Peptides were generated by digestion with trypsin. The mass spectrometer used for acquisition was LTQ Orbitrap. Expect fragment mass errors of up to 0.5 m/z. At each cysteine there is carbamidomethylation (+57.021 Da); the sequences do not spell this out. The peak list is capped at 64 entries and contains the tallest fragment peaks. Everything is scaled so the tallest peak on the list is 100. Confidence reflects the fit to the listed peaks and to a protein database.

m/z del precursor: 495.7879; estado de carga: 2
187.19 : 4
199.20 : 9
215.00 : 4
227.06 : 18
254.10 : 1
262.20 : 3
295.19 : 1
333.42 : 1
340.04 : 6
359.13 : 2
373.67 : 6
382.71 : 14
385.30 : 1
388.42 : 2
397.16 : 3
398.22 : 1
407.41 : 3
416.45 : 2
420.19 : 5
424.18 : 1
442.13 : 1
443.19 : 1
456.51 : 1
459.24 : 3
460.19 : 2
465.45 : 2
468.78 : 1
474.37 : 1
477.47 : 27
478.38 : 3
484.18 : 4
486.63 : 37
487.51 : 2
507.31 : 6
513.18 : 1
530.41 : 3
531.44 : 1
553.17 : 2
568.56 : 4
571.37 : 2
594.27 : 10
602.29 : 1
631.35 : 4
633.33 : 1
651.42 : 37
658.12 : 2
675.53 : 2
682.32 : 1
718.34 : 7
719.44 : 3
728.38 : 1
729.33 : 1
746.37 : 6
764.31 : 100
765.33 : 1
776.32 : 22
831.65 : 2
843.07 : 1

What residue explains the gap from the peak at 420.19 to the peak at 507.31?
The spacing of 87.12 matches serine (S), whose residue mass is 87.03.

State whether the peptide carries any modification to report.
The answer is no.

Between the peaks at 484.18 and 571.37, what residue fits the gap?
The separation is 87.19, consistent with serine (S) at residue mass 87.03.

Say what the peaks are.
  764.31 y8
  486.63 precursor-H2O(2+)
  651.42 y7
  227.06 b2
  382.71 y8(2+)
  594.27 y6
  199.20 a2
  507.31 y5
  340.04 b3
  746.37 y8-H2O
  420.19 y4
  484.18 b5
  262.20 y2
  397.16 b4
  571.37 b6
  765.33 y8 isotope

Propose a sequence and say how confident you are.
LILGSSSASR, probability 0.99

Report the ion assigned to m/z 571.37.
m/z 571.37: b6, the first 6 residues (LILGSS), charge 1+.

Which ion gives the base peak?
mz=764.31; ion=y8; description=the last 8 residues (LGSSSASR), charge 1+

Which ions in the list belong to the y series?
y2, y4, y5, y6, y7 and y8.

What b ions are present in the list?
b2, b3, b4, b5 and b6.